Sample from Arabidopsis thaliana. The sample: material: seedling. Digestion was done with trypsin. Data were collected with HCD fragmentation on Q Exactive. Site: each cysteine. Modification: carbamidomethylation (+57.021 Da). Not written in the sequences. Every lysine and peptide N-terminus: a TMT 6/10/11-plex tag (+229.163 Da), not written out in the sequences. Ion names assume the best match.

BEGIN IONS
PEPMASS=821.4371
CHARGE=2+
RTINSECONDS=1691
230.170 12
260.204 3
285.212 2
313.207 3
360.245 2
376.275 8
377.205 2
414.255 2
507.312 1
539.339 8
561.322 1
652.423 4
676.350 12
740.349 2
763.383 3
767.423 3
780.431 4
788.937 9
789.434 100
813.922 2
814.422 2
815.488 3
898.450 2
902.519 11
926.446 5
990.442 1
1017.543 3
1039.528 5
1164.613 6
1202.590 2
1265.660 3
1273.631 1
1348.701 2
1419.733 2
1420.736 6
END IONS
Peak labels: [(376.28, "y1"), (539.34, "y2"), (652.42, "y3"), (815.49, "y4"), (902.52, "y5"), (1017.54, "y6"), (1164.61, "y7"), (1265.66, "y8"), (377.21, "b1"), (740.35, "b4"), (990.44, "b6"), (414.26, "b2-CH4SO"), (561.32, "b3-CH4SO"), (676.35, "b4-CH4SO"), (763.38, "b5-CH4SO"), (926.45, "b6-CH4SO"), (1039.53, "b7-CH4SO"), (1202.59, "b8-CH4SO"), (789.43, "p-CH4SO 2+"), (230.17, "cleaved tag")]
Interpretation: M[+15.9949]TFDSYLYK
ID confidence: 90%
Mods: oxidation on M1; Elemental formula: C71[13C]8H118N12[15N]2O21S; Theoretical neutral mass: 1640.8526 Da; Error: +4.3 ppm; Backbone bonds with an ion: 8 of 8; Species: Arabidopsis thaliana